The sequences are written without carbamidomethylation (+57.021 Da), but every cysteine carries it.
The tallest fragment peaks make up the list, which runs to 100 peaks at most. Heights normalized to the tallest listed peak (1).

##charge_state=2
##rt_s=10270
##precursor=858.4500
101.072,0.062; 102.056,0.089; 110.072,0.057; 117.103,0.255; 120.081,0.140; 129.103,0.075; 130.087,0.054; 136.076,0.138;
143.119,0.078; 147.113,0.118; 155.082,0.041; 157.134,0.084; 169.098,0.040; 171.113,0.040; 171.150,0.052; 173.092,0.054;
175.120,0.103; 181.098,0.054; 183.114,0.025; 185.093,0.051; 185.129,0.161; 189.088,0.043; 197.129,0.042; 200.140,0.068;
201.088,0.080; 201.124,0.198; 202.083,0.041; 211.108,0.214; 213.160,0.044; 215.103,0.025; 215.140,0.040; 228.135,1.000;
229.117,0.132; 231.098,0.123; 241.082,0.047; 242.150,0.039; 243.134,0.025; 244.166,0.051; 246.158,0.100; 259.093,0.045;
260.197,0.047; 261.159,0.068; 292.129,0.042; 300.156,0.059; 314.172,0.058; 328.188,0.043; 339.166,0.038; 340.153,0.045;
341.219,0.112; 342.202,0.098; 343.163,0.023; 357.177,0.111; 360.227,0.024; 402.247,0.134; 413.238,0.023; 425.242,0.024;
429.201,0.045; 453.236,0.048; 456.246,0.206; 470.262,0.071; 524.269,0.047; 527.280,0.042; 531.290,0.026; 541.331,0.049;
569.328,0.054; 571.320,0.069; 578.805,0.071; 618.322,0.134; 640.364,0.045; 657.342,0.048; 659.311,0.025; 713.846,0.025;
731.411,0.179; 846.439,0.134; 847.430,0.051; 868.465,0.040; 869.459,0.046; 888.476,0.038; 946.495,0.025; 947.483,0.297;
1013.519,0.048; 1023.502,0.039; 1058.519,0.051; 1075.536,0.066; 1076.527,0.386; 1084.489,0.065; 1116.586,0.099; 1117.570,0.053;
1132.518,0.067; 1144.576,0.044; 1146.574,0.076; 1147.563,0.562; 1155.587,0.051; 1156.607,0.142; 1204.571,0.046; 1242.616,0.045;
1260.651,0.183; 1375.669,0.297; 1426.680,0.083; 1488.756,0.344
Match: VQLDLAETDLSQ(deam)GVAR, 0.90
Modified residues: deamidation on Q12 | Elemental formula: C72H122N20O28 | Monoisotopic mass: 1714.8737 Da | Intensity explained: 65% | Bond coverage: 13 of 15 | Protein: Extended synaptotagmin-1 (ESYT1, Q9BSJ8) | Organism: Homo sapiens | Measured neutral mass: 1714.885 Da
Identified fragments:
228.14	b2
1147.56	y11
1076.53	y10
1488.76	y14
1375.67	y13
947.48	y9
211.11	b2-NH3
456.25	b4
201.12	LS internal
1260.65	y12
731.41	y7
185.13	LA internal
402.25	y4
846.44	y8
618.32	y6
229.12	LD internal
231.10	ET internal
341.22	b3
357.18	QLD internal
175.12	y1
246.16	y2
342.20	LDL internal
102.06	immonium E
157.13	LA-CO internal
201.09	AE internal
143.12	VA-CO internal
470.26	QLDL internal
200.14	a2
101.07	immonium Q
300.16	DLA internal
314.17	LAE internal
569.33	b5
173.09	AE-CO internal
1058.52	y10-H2O
640.36	b6
429.20	DLAE internal
171.11	VA internal
242.15	QL internal
531.29	y5
183.11	LS-H2O internal
413.24	LDLA internal

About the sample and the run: Sampled organism(s): Homo sapiens. The sample: material: cells; extract: HLA class I bound peptides (immunoprecipitation); fraction: SCX fraction 1. Fragmentation type: HCD.